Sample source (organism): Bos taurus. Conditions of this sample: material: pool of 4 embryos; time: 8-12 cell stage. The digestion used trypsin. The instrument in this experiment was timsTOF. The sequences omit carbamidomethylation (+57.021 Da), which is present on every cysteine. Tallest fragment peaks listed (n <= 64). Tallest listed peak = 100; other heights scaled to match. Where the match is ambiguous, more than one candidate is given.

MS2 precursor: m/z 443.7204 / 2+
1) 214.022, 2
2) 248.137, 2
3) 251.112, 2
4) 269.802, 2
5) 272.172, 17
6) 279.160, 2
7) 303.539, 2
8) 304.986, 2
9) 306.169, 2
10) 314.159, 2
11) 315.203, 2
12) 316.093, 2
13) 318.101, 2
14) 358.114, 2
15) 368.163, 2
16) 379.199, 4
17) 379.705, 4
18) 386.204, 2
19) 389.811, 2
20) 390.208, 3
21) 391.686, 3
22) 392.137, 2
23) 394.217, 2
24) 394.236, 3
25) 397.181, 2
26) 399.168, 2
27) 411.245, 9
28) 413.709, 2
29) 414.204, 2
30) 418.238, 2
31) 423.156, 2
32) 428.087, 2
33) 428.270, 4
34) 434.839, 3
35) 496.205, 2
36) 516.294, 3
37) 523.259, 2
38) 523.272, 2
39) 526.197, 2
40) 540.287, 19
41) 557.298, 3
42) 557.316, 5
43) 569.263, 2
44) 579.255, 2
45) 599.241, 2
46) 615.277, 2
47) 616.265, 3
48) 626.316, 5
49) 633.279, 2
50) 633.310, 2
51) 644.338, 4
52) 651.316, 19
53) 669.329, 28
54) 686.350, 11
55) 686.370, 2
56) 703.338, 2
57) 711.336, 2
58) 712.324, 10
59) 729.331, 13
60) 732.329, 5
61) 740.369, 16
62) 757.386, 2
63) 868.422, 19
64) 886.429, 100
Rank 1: EEAERPR
Reliability: 85%
Not ruled out: EAEERPR (prob. 15%)
Two adjacent residues could be the other way round.
Modified residues: none
Monoisotopic mass: 885.4304 Da
Mass error: -4.7 ppm
Bonds covered: 5 of 6
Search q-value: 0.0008
Protein match: Dedicator of cytokinesis 3 (DOCK3, E1B7E2)
Location: 2138-2144
Protein's organism: Bos taurus
Precursor neutral mass: 885.426 Da
Peak identities, taking the likeliest candidate: 272.172 [y2], 279.160 [y4(2+)], 306.169 [y5-17(2+)], 379.199 [y6(2+)], 411.245 [y3-17], 428.270 [y3], 540.287 [y4-17], 557.316 [y4], 615.277 [b5], 712.324 [b6], 740.369 [y6-17], 757.386 [y6]